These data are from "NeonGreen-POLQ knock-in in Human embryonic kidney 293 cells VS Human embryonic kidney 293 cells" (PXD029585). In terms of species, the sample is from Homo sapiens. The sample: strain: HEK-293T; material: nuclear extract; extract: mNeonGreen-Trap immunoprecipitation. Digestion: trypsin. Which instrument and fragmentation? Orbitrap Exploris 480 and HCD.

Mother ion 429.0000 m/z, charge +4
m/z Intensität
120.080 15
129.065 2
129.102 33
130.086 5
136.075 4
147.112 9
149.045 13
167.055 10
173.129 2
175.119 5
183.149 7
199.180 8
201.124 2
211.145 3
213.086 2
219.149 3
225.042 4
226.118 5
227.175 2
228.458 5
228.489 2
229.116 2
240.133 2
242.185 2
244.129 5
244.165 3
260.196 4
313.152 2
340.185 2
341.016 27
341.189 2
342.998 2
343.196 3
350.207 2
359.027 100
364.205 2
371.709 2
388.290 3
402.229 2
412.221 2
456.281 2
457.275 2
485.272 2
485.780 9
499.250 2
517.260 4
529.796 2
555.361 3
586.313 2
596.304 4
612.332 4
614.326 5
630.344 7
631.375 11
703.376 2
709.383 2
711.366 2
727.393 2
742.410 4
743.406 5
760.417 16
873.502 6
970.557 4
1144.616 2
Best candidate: ILDKVSSPLENEKLK
Confidence: confident
Close rivals: none
Mods: none | Theoretical neutral mass: 1711.9720 Da | Intensity explained: 32% | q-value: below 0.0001 | Protein's organism: Homo sapiens | Neutral mass: 1711.971 Da
Annotated peaks: y1-18 (129.102) | y1-17 (130.086) | y1 (147.112) | a2 (199.180) | b2 (227.175) | y2-18 (242.185) | y2 (260.196) | internal PLE (340.185) | internal DKV (343.196) | y6-18^2+ (371.709) | y3 (388.290) | internal LDKV (456.281) | b13^3+ (485.272) | y8^2+ (485.780) | y5 (631.375) | internal PLENEK (711.366) | b13^2+ (727.393) | y6-18 (742.410) | y6 (760.417) | y7 (873.502) | y8 (970.557) | y10 (1144.616)